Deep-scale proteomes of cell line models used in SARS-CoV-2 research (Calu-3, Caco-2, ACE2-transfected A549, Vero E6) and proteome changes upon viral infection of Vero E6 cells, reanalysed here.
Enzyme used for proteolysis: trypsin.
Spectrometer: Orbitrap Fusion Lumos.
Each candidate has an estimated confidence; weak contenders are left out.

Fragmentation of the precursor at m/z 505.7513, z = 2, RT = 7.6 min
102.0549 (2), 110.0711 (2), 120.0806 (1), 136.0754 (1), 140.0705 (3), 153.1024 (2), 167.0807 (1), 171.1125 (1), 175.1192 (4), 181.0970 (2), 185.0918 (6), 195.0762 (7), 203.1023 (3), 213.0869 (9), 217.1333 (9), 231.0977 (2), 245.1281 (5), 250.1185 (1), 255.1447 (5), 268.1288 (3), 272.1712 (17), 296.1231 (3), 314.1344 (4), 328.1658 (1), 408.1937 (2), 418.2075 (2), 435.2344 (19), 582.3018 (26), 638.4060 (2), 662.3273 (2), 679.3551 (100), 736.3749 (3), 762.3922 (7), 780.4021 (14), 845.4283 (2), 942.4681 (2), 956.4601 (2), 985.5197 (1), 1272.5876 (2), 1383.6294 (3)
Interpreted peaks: 102.0549 -> a(1); 120.0806 -> imm(F); 136.0754 -> imm(Y); 175.1192 -> y(1); 203.1023 -> a(2); 213.0869 -> b(2)-H2O; 217.1333 -> int PF-CO; 231.0977 -> b(2); 245.1281 -> int PF; 255.1447 -> y(2)-NH3; 272.1712 -> y(2); 314.1344 -> b(3)-H2O; 408.1937 -> int PFY; 418.2075 -> y(3)-NH3; 435.2344 -> y(3); 582.3018 -> y(4); 662.3273 -> y(5)-NH3; 679.3551 -> y(5); 762.3922 -> y(6)-H2O; 780.4021 -> y(6)
Assignment: ETTPFYPR
Reliability: firm
Chemical formula: C47H67N11O14 | Error: +1.1 ppm | Precursor neutral mass: 1009.488 Da